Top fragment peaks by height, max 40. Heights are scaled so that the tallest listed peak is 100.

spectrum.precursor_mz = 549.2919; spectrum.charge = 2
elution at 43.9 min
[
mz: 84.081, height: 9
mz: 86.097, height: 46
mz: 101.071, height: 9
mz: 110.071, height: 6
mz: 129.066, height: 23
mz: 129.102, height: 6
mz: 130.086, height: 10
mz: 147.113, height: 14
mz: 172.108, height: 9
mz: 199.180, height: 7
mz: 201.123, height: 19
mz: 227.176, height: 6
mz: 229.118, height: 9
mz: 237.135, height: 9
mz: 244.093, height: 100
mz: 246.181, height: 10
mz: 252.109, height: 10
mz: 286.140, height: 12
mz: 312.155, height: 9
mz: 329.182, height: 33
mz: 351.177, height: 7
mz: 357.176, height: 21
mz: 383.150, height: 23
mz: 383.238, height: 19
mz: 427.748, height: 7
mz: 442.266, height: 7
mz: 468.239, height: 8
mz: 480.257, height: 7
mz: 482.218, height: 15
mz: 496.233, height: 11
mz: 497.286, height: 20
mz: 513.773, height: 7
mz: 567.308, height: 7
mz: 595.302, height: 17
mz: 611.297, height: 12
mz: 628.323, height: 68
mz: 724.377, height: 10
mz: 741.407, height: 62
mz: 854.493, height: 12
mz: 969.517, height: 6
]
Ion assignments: 244.093: b3; 628.323: y5; 741.407: y6; 86.097: imm(L/I); 329.182: a4; 383.150: MNH internal; 129.066: b2; 357.176: b4; 497.286: y4; 201.123: DL-CO internal; 383.238: y3; 482.218: MNHV internal; 147.113: y1; 286.140: GDL internal; 611.297: y5-NH3; 854.493: y7; 496.233: LMNH internal; 252.109: NH internal; 724.377: y6-NH3; 130.086: y1-NH3; 246.181: y2; 101.071: a2; 237.135: HV internal; 229.118: DL internal; 84.081: imm(K-NH3); 351.177: NHV internal; 480.257: y4-NH3; 427.748: y7++; 199.180: LL-CO internal; 513.773: y9++; 110.071: imm(H); 129.102: y1-H2O; 227.176: LL internal; 969.517: y8
Candidates:
1. AGDLLMNHVK (0.99)
PTMs: none
Formula: C47H80N14O14S
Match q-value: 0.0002
Source protein: Glucokinase (glcK, D8DZL8)
Position in protein: 278-287

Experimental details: The biological source of the sample is Segatella baroniae B14. Sample conditions: strain: B14; material: cells; medium: M2-B. enzyme=trypsin. Fragment spectra were generated by HCD and measured on Q Exactive HF.